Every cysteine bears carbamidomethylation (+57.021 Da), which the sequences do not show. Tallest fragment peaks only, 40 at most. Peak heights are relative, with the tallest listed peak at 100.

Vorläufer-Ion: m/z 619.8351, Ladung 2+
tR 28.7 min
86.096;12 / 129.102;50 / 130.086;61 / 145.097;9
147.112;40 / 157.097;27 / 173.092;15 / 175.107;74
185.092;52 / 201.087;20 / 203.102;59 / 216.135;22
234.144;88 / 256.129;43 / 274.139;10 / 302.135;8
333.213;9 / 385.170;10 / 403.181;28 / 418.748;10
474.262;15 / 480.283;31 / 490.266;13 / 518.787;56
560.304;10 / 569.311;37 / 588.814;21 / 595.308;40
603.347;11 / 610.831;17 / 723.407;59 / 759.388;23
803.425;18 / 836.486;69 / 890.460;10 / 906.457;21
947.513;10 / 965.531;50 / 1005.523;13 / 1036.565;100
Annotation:
| m/z | ion |
|---|---|
| 147.11 | y1 +K |
| 234.14 | y2 +S |
| 333.21 | y3 +V |
| 480.28 | y4 +F |
| 595.31 | y5 +D |
| 723.41 | y6 +K |
| 836.49 | y7 +L |
| 418.75 | y7^2 |
| 965.53 | y8 +E |
| 1036.57 | y9 +A |
| 518.79 | y9^2 |
| 569.31 | y10^2 +T |
| 203.10 | b2 +TT |
| 274.14 | b3 +A |
| 403.18 | b4 +E |
| 759.39 | b7 +LKD |
| 906.46 | b8 +F |
| 1005.52 | b9 +V |
| 129.10 | y1-H2O |
| 130.09 | y1-NH3 |
| 216.14 | y2-H2O |
| 947.51 | y8-H2O |
| 474.26 | y8-H2O^2 |
| 560.30 | y10-H2O^2 |
| 185.09 | b2-H2O |
| 256.13 | b3-H2O |
| 385.17 | b4-H2O |
| 175.11 | a2 |
| 610.83 | precursor-H2O^2 |
| 145.10 | internal TA-CO |
| 173.09 | internal TA |
| 201.09 | internal AE |
| 302.14 | internal TAE |
| 490.27 | internal KDFV |
| 86.10 | Imm-L/I |
Plausible peptides:
1. TTAELKDFVSK	99%
Mods: none
Theoretical neutral mass: 1237.6554 Da
Mass error: +0.2 ppm
Explained intensity: 93%
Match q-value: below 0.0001
Protein's organism: Sordaria macrospora
Order taken from the database: none

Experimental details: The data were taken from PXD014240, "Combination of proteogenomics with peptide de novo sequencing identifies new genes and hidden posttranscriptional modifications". The analysed material came from Sordaria macrospora. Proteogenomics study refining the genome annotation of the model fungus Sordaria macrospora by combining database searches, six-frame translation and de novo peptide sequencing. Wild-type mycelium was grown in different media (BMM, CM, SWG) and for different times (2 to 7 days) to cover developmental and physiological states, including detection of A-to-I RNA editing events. The sample: strain: R19027 (wild type); genotype: wild type; genome: PRJNA391581; material: mycelium; time: 7 days; medium: BMM liquid medium; method: trypsin digestion, pH 8. Digestion of the proteins employed trypsin.